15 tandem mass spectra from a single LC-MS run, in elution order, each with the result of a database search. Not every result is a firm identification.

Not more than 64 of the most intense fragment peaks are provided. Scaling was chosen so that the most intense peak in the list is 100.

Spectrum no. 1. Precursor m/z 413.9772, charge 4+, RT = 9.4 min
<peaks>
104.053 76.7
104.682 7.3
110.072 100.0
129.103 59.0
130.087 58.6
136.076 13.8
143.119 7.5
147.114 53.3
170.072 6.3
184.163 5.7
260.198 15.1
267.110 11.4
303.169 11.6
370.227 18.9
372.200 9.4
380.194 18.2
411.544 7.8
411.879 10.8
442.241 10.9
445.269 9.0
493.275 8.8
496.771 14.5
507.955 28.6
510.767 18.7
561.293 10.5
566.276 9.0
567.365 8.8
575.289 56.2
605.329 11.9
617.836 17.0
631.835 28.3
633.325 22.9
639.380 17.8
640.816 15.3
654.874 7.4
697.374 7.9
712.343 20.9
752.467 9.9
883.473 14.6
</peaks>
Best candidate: MGRPQGHHLHELIK
Chance of being right: 0.99
Precursor error: +4.1 ppm
Peak identities:
104.05: imm M
110.07: imm H
129.10: y1-H2O+
130.09: y1-NH3+
147.11: y1+
260.20: y2+
267.11: int HE
380.19: int LHE
445.27: y7++
507.96: y13+++
639.38: y5+
640.82: b11++
654.87: y11++
752.47: y6+

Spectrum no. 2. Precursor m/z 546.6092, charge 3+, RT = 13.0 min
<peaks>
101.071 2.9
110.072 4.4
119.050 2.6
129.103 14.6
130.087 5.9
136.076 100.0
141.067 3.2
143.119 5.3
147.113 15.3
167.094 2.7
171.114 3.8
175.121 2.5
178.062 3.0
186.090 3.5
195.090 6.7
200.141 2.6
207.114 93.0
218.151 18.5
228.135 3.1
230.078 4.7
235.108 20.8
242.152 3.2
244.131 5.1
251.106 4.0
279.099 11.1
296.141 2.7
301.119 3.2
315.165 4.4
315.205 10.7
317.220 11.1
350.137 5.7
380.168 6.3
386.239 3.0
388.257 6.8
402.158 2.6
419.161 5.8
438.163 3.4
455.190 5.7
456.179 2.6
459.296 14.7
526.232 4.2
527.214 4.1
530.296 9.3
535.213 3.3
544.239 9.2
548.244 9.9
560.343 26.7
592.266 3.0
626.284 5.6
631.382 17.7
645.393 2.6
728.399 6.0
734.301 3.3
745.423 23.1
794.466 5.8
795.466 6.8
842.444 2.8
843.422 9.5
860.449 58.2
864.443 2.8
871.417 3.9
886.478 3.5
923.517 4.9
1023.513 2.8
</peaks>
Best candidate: GHGQPNVGTM(+15.99)LGSAPAK
Chance of being right: 0.90
Precursor error: +4.0 ppm
Peak identities:
101.07: imm Q
110.07: imm H
129.10: y1-H2O+
130.09: y1-NH3+
147.11: y1+
167.09: a2+
195.09: b2+
200.14: y2-H2O+
218.15: y2+
228.14: y5-H2O++
296.14: b6++
315.21: y3+
380.17: b4+
386.24: y4+
530.30: y6+

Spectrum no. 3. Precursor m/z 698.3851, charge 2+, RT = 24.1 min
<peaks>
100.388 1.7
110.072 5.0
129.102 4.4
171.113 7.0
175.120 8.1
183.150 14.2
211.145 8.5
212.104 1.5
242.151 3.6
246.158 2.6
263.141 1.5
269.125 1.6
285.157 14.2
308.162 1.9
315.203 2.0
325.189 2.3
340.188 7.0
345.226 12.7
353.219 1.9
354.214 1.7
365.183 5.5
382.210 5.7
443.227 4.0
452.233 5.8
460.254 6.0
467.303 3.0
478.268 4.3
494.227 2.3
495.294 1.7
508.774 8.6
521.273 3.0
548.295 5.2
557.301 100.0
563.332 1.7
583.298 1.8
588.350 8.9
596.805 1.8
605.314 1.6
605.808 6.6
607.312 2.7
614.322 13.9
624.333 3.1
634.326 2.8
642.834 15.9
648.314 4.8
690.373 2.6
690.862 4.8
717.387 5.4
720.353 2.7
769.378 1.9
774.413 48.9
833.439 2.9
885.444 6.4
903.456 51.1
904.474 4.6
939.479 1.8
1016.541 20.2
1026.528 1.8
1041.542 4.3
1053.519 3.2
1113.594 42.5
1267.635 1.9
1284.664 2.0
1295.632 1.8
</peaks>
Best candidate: LQIHAIAAETGSGK
Chance of being right: 0.90
Precursor error: +2.8 ppm
Peak identities:
110.07: imm H
129.10: y1-H2O+
242.15: b2+
521.27: y11++
563.33: b5+
720.35: y8+
833.44: y9+
904.47: y10+
1041.54: y11+

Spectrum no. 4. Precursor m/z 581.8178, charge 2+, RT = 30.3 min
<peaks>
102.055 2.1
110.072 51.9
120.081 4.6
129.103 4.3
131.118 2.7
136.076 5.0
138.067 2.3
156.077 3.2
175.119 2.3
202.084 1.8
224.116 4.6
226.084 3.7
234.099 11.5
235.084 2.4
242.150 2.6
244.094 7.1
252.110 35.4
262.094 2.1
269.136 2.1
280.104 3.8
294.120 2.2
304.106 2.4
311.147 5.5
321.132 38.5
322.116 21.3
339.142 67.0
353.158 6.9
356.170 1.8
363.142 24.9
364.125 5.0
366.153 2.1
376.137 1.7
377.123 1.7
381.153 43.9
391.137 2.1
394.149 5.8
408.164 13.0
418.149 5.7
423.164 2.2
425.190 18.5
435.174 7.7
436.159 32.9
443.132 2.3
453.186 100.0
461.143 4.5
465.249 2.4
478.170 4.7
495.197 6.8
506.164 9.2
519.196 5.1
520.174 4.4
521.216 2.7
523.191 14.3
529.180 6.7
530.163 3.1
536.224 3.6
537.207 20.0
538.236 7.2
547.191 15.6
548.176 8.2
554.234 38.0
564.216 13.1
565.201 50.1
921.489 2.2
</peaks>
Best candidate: LQTNQIFNGK
Chance of being right: 0.60
Peak identities:
120.08: imm F
129.10: y1-H2O+
242.15: b2+
465.25: y4+
921.49: y8+

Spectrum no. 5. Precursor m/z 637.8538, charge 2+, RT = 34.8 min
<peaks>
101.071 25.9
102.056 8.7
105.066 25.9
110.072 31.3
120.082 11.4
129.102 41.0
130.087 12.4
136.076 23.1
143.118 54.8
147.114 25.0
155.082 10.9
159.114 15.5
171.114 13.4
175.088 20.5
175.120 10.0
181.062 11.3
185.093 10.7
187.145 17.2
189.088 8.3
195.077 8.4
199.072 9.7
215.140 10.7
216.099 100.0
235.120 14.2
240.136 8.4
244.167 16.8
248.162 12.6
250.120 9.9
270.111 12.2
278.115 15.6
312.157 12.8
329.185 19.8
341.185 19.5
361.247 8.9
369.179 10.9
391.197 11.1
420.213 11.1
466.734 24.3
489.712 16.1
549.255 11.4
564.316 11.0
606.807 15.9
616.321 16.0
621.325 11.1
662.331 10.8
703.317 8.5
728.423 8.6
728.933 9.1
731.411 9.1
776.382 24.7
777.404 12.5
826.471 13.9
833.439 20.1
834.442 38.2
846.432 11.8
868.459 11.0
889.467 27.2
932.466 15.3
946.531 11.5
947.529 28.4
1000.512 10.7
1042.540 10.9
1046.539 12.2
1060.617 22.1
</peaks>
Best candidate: SQILGTISQAEK
Chance of being right: 0.90
Precursor error: +4.1 ppm
Peak identities:
101.07: imm Q
102.06: imm E
129.10: y1-H2O+
130.09: y1-NH3+
147.11: y1+
199.07: b2-NH3+
216.10: b2+
312.16: b3-NH3+
329.19: b3+
833.44: y8+
946.53: y9+

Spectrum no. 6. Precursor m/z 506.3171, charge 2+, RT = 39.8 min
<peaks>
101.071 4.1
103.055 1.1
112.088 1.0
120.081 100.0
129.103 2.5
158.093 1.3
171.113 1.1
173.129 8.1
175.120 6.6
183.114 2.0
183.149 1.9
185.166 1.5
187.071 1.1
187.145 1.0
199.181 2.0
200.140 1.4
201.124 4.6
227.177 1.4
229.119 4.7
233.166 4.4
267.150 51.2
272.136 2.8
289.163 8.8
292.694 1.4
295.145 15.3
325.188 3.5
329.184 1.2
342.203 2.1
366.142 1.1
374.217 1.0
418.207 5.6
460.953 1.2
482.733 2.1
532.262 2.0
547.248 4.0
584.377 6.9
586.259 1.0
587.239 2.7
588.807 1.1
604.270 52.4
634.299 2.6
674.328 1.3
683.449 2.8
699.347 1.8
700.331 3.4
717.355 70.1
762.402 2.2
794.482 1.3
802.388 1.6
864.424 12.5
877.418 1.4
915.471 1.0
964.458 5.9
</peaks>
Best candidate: SLQVPVQIK
Chance of being right: 0.90
Precursor error: +7.1 ppm
Peak identities:
101.07: imm Q
129.10: y1-H2O+
173.13: a2+
183.11: b2-H2O+
201.12: b2+
292.69: y5++
329.18: b3+
584.38: y5+
683.45: y6+
794.48: y7-NH3+

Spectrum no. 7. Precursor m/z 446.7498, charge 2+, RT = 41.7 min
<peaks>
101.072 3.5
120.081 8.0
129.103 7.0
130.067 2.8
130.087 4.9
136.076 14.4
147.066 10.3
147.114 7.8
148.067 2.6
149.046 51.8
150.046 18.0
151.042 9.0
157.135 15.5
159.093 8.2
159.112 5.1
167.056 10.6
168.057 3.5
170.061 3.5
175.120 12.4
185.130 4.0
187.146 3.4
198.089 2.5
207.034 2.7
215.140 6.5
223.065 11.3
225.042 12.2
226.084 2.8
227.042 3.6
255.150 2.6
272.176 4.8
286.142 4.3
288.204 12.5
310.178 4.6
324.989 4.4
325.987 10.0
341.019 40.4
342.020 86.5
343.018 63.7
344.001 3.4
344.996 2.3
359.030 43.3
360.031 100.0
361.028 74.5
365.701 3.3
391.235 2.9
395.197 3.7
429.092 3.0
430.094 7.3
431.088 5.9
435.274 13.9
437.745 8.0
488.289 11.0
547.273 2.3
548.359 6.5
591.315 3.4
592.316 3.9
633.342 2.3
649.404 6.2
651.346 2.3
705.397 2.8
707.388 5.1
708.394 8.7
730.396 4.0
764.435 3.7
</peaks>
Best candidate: QDTLFLR
Chance of being right: 0.90
Precursor error: +4.1 ppm
Peak identities:
101.07: a1+
120.08: imm F
175.12: y1+
226.08: b2-H2O+
288.20: y2+
435.27: y3+
437.75: precursor-H2O++
548.36: y4+
649.40: y5+
764.44: y6+

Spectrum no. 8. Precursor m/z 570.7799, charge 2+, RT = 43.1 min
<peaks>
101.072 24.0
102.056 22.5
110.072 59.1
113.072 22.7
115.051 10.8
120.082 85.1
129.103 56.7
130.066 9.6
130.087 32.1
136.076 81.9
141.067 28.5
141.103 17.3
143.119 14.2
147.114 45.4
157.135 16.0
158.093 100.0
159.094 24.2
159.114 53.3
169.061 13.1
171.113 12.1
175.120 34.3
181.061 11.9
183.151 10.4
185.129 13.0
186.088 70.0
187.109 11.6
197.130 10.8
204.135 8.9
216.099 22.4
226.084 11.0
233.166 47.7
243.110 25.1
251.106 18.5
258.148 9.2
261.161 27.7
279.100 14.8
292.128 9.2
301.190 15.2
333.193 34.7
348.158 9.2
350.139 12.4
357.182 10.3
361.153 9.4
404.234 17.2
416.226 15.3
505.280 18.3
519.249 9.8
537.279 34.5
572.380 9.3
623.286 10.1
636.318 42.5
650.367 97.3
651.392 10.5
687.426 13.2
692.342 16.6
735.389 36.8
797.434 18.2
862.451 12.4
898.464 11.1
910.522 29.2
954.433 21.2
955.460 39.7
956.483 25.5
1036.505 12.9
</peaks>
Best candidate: NAGYVMTAWK
Chance of being right: 0.99
Precursor error: +1.6 ppm
Peak identities:
129.10: y1-H2O+
130.09: y1-NH3+
136.08: imm Y
147.11: y1+
158.09: a2+
159.09: imm W
169.06: b2-NH3+
186.09: b2+
226.08: b3-NH3+
243.11: b3+
333.19: y2+
404.23: y3+
505.28: y4+
636.32: y5+
735.39: y6+
898.46: y7+

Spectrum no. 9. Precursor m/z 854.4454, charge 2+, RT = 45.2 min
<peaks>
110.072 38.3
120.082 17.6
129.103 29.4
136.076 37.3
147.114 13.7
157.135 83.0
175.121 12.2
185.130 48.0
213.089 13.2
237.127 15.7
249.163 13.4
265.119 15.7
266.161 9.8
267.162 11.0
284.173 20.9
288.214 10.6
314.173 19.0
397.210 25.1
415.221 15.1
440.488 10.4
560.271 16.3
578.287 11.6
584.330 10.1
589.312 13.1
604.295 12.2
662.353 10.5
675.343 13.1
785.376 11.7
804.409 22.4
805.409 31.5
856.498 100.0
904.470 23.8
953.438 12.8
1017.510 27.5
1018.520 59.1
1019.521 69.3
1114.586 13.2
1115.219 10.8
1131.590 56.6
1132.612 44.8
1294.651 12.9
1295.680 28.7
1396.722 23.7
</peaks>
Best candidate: AIETYINVNTSFAHK
Chance of being right: 0.99
Precursor error: +7.9 ppm
Peak identities:
110.07: imm H
120.08: imm F
129.10: y1-H2O+
136.08: imm Y
147.11: y1+
157.14: a2+
185.13: b2+
265.12: int TY
266.16: y2-H2O+
284.17: y2+
314.17: b3+
397.21: b4-H2O+
415.22: b4+
560.27: b5-H2O+
578.29: b5+
589.31: y5+
804.41: y7+
805.41: b7+
904.47: b8+
1017.51: y9+
1018.52: b9+
1019.52: b9+ isotope

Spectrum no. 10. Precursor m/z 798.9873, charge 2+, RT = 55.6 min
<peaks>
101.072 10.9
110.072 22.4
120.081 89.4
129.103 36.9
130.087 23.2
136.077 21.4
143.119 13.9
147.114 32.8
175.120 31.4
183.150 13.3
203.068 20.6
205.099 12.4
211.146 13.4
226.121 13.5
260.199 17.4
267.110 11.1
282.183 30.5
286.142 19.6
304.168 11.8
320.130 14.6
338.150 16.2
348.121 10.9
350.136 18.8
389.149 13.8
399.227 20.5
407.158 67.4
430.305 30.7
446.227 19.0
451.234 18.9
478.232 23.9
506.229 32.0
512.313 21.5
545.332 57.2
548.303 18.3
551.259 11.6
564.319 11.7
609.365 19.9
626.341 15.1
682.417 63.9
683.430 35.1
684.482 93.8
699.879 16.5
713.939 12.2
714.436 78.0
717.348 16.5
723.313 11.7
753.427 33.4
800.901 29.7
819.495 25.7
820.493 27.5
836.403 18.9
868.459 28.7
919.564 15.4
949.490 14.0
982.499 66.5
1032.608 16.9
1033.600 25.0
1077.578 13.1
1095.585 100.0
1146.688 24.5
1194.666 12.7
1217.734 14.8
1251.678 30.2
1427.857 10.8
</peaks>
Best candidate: AVPLALNVHPSLLPR
Chance of being right: 0.75
Peak identities:
110.07: imm H
143.12: a2+
175.12: y1+
713.94: y13++
819.50: y7+
1032.61: y9+

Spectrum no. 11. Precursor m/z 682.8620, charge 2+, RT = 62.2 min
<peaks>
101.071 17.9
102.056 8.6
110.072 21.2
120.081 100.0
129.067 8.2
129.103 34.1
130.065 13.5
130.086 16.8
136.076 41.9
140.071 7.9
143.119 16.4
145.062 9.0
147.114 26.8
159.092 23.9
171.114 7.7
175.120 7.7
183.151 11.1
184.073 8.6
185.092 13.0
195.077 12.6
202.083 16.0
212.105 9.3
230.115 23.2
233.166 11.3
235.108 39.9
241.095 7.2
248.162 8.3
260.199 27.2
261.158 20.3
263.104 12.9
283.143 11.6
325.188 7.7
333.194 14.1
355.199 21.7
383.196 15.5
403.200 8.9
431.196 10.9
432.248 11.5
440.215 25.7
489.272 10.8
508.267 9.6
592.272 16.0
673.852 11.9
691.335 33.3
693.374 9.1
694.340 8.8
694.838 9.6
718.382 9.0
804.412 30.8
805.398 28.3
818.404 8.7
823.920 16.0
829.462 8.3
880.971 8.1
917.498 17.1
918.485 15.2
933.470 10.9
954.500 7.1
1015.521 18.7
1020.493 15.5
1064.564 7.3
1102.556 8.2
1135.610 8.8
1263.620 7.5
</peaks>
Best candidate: QTAFLLSDLDGGK
Chance of being right: 0.99
Precursor error: +8.1 ppm
Peak identities:
101.07: a1+
120.08: imm F
129.10: y1-H2O+
130.09: y1-NH3+
147.11: y1+
212.11: b2-H2O+
230.12: b2+
261.16: y3+
283.14: b3-H2O+
431.20: b4-NH3+
489.27: y5+
673.85: precursor-H2O++
691.34: y7+
804.41: y8+
917.50: y9+
1064.56: y10+
1135.61: y11+

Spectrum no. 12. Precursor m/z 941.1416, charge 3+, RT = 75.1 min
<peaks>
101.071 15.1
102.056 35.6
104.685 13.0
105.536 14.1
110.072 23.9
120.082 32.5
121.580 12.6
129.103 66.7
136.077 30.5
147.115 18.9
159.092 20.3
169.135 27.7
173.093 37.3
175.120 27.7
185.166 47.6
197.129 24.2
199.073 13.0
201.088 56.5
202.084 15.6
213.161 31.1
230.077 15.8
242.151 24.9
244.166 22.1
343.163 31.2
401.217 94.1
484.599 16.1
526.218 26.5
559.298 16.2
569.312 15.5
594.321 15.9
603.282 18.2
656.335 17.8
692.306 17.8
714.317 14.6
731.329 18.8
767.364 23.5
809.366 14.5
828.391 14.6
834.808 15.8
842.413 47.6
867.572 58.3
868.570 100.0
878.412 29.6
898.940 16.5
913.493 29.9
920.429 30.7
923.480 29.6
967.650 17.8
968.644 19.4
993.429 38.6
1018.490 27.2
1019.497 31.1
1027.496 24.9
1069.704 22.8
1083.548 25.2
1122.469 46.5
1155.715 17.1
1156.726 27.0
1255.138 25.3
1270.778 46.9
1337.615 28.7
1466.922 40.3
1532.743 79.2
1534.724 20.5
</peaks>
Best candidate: AELDNLLQYTKPVTLEDFQSDPER
Chance of being right: 0.90
Precursor error: +7.5 ppm
Peak identities:
101.07: imm Q
102.06: imm E
120.08: imm F
136.08: imm Y
173.09: a2+
175.12: y1+
201.09: b2+
343.16: int LDN
401.22: y3+
526.22: b5-NH3+
603.28: y5+
656.34: b6+
714.32: y6-NH3+
731.33: y6+
878.41: y7+
993.43: y8+
1018.49: y17-NH3++
1083.55: y18++
1122.47: y9+
1532.74: y13+

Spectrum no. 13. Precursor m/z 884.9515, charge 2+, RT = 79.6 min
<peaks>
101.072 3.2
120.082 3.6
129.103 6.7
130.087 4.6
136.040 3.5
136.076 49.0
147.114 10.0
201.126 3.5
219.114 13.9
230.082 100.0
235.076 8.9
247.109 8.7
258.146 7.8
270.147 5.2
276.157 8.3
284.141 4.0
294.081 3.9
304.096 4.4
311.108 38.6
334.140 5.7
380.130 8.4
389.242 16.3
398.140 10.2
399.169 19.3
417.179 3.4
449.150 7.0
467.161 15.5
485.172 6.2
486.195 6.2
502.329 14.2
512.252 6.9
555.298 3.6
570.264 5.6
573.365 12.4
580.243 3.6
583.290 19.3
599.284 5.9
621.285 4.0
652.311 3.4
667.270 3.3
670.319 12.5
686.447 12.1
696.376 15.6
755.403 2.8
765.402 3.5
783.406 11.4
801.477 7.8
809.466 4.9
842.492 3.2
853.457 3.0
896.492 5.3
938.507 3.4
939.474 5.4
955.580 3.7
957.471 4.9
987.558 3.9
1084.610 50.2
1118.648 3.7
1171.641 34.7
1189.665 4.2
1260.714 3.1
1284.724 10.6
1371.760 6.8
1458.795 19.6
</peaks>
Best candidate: YM(+15.99)SSLSPWDLAILEK
Chance of being right: 0.99
Precursor error: +7.4 ppm
Peak identities:
129.10: y1-H2O+
130.09: y1-NH3+
136.08: imm Y
147.11: y1+
201.13: int SL
235.08: int M(+15.99)S
247.11: b2-CH4SO+
258.15: y2-H2O+
276.16: y2+
284.14: int PW
311.11: b2+
334.14: b3-CH4SO+
380.13: b3-H2O+
389.24: y3+
398.14: b3+
399.17: int PWD
467.16: b4-H2O+
485.17: b4+
502.33: y4+
512.25: int PWDL
573.37: y5+
580.24: b5-H2O+
583.29: int PWDLA
686.45: y6+
696.38: int PWDLAI
801.48: y7+
987.56: y8+
1084.61: y9+
1171.64: y10+
1284.72: y11+
1371.76: y12+
1458.80: y13+

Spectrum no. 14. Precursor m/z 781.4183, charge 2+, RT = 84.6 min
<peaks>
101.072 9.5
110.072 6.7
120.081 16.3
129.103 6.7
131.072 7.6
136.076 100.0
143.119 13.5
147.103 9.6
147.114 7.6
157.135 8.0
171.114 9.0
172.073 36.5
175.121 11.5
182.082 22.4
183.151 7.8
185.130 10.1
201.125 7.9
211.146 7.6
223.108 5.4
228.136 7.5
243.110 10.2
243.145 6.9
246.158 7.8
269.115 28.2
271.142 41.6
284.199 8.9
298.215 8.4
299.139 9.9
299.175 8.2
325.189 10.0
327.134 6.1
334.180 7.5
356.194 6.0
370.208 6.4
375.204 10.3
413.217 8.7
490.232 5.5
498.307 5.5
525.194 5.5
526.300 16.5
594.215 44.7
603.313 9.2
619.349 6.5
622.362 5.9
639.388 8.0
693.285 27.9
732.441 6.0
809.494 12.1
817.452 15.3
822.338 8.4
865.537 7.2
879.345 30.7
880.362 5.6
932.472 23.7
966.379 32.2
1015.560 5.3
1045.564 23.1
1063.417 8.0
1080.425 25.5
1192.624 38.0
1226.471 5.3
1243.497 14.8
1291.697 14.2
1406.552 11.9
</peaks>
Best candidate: GNVVFLDTILDEAR
Chance of being right: 0.99
Precursor error: +4.7 ppm
Peak identities:
120.08: imm F
172.07: b2+
175.12: y1+
243.15: a3+
246.16: y2+
271.14: b3+
370.21: b4+
375.20: y3+
490.23: y4+
603.31: y5+
817.45: y7+
932.47: y8+
1045.56: y9+
1192.62: y10+
1291.70: y11+

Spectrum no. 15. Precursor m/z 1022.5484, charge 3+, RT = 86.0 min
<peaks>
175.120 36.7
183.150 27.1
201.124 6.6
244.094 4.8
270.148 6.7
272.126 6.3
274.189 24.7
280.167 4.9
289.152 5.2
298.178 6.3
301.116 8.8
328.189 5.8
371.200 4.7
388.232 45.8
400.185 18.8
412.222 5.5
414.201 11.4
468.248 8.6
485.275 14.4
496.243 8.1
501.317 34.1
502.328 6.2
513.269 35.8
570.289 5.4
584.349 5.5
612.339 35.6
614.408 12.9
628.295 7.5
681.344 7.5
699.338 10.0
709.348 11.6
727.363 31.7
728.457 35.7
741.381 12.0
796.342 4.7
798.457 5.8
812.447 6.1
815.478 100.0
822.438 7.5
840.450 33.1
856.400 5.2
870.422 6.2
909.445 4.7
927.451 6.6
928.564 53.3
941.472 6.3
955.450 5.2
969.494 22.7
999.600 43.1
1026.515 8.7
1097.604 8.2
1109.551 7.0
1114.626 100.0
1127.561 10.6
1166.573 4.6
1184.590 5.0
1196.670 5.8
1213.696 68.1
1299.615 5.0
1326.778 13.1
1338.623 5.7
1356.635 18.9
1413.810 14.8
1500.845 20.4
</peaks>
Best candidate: VGDQIVDIEGTGNGPISSLVDALSNLLNVR
Chance of being right: 0.99
Precursor error: +6.3 ppm
Peak identities:
175.12: y1+
201.12: int IS
244.09: int DQ
272.13: b3+
274.19: y2+
280.17: int PIS-H2O
298.18: int PIS
301.12: int GDQ
328.19: int IVD
388.23: y3+
400.19: b4+
414.20: int GDQI
485.28: a5+
496.24: b5-NH3+
501.32: y4+
513.27: b5+
612.34: b6+
727.36: b7+
798.46: y7-NH3+
815.48: y7+
822.44: b8-H2O+
840.45: b8+
928.56: y8+
969.49: b9+
999.60: y9+
1026.52: b10+
1097.60: y10-NH3+
1109.55: b11-H2O+
1114.63: y10+
1127.56: b11+
1166.57: b12-H2O+
1184.59: b12+
1196.67: y11-NH3+
1213.70: y11+
1326.78: y12+
1338.62: b14-NH3+
1413.81: y13+
1500.85: y14+

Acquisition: The sample was sourced from Saccharomyces cerevisiae. Conditions of this sample: material: mitochondria; genotype: fmp40 deletion; method: Orbitrap Exploris 480, DDA positive mode. The protein sample was treated with trypsin for digestion. Fragmentation used: HCD.